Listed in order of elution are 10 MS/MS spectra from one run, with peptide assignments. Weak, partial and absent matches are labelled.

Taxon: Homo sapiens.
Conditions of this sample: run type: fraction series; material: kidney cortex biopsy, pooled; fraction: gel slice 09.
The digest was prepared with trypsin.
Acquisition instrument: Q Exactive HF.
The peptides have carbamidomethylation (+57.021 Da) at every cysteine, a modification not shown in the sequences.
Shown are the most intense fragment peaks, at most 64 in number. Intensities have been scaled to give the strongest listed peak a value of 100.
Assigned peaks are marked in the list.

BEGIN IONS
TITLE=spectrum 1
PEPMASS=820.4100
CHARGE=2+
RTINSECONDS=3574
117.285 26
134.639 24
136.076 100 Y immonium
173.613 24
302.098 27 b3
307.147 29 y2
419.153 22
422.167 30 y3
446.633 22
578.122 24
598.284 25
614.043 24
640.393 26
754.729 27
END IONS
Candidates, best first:
1) EGDYIVSIQLVDCK picked at isotope +1, probability 55%

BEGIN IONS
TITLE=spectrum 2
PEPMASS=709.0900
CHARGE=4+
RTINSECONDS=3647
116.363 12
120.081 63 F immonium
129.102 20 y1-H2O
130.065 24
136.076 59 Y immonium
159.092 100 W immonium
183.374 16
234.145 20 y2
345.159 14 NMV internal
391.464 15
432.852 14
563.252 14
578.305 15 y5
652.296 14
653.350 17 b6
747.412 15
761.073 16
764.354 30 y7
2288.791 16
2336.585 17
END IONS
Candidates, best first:
1) KPDQAIKGDQFVFYEDWGENMVSK picked at isotope +2, probability 55%

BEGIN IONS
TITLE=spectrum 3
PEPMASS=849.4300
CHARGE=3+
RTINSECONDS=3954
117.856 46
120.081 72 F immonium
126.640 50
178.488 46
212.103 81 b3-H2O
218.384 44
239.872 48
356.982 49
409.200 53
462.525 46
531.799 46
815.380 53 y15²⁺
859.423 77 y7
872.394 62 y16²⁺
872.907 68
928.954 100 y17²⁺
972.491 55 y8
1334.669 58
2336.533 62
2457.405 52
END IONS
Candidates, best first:
1) GTAFVTLLNGEQ(+0.98)AEAAINAFHQSR, probability 35%
2) GTAFVTLLN(+0.98)GEQAEAAINAFHQSR, probability 15%
These differ only in where the modification sits.

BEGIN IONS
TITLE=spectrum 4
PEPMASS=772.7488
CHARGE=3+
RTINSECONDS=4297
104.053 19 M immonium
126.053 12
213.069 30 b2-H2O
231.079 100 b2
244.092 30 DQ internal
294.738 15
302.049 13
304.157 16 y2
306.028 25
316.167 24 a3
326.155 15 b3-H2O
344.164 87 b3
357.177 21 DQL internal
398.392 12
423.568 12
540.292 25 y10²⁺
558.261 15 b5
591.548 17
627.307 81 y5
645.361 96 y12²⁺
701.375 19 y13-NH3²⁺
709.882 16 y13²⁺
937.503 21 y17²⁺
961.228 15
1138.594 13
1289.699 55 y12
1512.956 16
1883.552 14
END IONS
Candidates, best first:
1) (+26.02)-M(+15.99)GLVDQLVEPLGPGLKPPEER, probability 40%

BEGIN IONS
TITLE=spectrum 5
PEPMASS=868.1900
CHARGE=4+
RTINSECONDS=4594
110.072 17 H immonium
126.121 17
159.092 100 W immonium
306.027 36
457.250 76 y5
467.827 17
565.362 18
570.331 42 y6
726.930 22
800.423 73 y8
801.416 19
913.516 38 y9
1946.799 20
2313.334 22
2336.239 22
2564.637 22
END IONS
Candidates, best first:
1) QM(+15.99)DCNWELHKEVGTTPIVTWLLTEIPAGGR picked at isotope +2, probability 55%

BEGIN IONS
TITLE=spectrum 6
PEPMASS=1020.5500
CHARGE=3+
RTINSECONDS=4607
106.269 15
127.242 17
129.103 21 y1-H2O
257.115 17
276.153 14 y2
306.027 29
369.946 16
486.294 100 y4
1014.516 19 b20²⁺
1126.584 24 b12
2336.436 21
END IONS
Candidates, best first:
1) VRGDVGMAGVAIDTVEDTKILFDGIPLEK picked at isotope +1, probability 60%

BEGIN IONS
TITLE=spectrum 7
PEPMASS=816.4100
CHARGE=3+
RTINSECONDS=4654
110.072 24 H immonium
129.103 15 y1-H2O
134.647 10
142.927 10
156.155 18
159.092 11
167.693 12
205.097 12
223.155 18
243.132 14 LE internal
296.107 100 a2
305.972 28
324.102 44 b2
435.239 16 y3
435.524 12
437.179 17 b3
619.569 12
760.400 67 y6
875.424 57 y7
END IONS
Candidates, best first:
1) CYLEELLHILTDADPEVCKK picked at isotope +1, probability 90%
Chemical formula: C107H172N26O35S2; Calculated monoisotopic mass: 2445.1920 Da; Source protein: NCK-interacting protein with SH3 domain (NCKIPSD, Q9NZQ3); Taxon: Homo sapiens; Order not fixed by the main ion series: C1-Y2, E4-A13, P15-V17, C18-K20

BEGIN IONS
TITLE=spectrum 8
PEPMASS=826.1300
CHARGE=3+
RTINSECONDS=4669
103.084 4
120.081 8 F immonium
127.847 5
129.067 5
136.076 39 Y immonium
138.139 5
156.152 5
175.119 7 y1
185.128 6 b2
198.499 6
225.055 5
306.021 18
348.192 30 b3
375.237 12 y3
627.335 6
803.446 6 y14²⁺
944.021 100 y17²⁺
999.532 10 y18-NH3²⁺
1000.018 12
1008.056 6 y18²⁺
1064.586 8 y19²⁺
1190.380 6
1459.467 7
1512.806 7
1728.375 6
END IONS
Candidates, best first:
1) LAYLQPALFSGLAELRELDLSR picked at isotope +1, probability 90%
Chemical formula: C113H183N29O33; Calculated monoisotopic mass: 2474.3533 Da; Source protein: Insulin-like growth factor-binding protein complex acid labile subunit (IGFALS, P35858); Taxon: Homo sapiens; Order not fixed by the main ion series: L1-A2, P6-L8, F9-D19, L20-S21

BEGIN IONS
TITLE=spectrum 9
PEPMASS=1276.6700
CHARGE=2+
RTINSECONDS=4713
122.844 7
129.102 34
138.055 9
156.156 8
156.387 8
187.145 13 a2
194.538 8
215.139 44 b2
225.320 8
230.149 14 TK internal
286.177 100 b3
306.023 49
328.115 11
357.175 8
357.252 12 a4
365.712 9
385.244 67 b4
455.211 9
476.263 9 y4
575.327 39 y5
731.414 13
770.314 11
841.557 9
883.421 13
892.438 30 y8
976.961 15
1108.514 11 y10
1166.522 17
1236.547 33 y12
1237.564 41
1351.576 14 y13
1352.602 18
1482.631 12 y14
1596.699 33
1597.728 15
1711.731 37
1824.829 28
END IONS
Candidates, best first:
1) TLAVITKLDLMDAGTDAMDVLMGR picked at isotope +2, probability 90%
Chemical formula: C108H188N28O36S3; Calculated monoisotopic mass: 2549.2903 Da; Source protein: Dynamin-1-like protein (DNM1L, O00429); Taxon: Homo sapiens; Order not fixed by the main ion series: T1-L2, I5-L10, A13-G14, T15-D16, A17-D19, L21-R24

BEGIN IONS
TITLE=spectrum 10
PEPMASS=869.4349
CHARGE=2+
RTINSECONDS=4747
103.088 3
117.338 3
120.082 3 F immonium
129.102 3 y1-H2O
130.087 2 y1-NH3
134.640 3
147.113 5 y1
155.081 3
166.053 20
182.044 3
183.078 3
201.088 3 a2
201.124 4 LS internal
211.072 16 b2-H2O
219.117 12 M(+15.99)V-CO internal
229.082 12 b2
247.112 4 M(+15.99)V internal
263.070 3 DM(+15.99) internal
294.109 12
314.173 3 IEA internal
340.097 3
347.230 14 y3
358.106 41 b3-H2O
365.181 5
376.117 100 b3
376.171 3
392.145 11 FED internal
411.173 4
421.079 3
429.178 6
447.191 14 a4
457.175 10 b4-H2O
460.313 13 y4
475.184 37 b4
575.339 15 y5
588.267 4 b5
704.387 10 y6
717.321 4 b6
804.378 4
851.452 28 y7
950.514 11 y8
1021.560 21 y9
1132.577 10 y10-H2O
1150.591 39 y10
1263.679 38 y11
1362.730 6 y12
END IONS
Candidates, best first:
1) (+42.01)-ADM(+15.99)VIEAVFEDLSLK, probability 80%